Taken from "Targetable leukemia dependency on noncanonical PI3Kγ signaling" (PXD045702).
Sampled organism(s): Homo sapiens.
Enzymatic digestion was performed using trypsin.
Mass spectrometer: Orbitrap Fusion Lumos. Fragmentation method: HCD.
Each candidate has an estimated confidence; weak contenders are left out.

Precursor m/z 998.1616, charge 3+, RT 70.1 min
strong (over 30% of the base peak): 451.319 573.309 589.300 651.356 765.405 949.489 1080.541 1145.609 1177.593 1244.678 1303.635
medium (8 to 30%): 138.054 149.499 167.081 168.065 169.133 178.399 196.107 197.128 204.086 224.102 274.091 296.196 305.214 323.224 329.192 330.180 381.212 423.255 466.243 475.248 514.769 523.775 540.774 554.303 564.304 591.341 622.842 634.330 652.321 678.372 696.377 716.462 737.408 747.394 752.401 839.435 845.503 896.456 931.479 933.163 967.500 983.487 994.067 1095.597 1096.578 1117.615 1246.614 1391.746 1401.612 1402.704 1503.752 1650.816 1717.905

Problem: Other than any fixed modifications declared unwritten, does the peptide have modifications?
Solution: Yes, specifically a TMTpro tag on the N-terminus and phosphorylation on S16.

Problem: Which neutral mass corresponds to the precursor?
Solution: The m/z less the proton mass (1.00728), all multiplied by 3, is 2991.463 Da.

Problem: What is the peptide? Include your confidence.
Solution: [TMTpro]-AGGTSSPSPVVFTVGS[Phospho]PPSGSTPPQGPR (99%)

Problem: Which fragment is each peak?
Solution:
- 329.192: y3+
- 554.303: y5+
- 651.356: y6+
- 752.401: y7+
- 839.435: y8+
- 896.456: y9+
- 983.487: y10+
- 1080.541: y11+
- 540.774: y11++
- 1177.593: y12+
- 589.300: y12++
- 1401.612: y14+
- 591.341: b4+
- 678.372: b5+
- 765.405: b6+
- 949.489: b8+
- 1145.609: b10+
- 1244.678: b11+
- 1391.746: b12+
- 634.330: y6-NH3+
- 1246.614: y13-H3PO4+
- 1303.635: y14-H3PO4+
- 652.321: y14-H3PO4++
- 1402.704: y15-H3PO4+
- 1503.752: y16-H3PO4+
- 1650.816: y17-H3PO4+
- 747.394: b6-H2O+
- 931.479: b8-H2O+
- 1717.905: b16-H3PO4+
- 737.408: a6+
- 1117.615: a10+
- 169.133: internal-PV-CO
- 197.128: internal-PV
- 296.196: internal-PVV
- 381.212: internal-PSPV
- 305.214: cleaved tag

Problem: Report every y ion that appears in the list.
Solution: y3, y5, y6, y7, y8, y9, y10, y11, y12 and y14.